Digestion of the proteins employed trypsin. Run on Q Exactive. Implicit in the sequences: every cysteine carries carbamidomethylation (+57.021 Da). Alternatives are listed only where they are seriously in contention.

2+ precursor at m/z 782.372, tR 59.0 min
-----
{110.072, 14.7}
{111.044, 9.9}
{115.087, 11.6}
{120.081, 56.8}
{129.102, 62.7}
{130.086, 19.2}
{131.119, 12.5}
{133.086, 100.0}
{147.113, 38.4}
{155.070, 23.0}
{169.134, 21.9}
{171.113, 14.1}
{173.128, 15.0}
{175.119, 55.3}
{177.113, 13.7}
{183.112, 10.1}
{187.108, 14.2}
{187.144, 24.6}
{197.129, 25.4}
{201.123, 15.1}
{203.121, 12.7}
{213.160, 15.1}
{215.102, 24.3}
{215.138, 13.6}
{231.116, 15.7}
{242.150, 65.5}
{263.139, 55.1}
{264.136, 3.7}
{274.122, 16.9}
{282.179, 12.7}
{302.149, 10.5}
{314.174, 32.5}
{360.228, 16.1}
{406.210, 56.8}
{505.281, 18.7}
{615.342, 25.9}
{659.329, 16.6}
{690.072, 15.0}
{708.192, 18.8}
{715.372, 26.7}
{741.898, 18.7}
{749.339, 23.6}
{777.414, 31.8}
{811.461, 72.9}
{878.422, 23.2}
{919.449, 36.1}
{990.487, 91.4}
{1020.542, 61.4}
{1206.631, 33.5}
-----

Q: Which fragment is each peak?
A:
147.113  y1+
406.210  y3+
505.281  y4+
749.339  y6+
919.449  y8+
990.487  y9+
215.102  b2+
314.174  b3+
129.102  y1-H2O+
130.086  y1-NH3+
187.108  a2+
242.150  AGL internal

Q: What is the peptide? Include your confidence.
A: VDVMEAGLEDVCVK
How sure: confident

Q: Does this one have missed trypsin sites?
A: No missed cleavages.

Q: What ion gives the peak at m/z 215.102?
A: m/z 215.102 is identified as b2+, representing the first 2 residues (VD), charge 1+.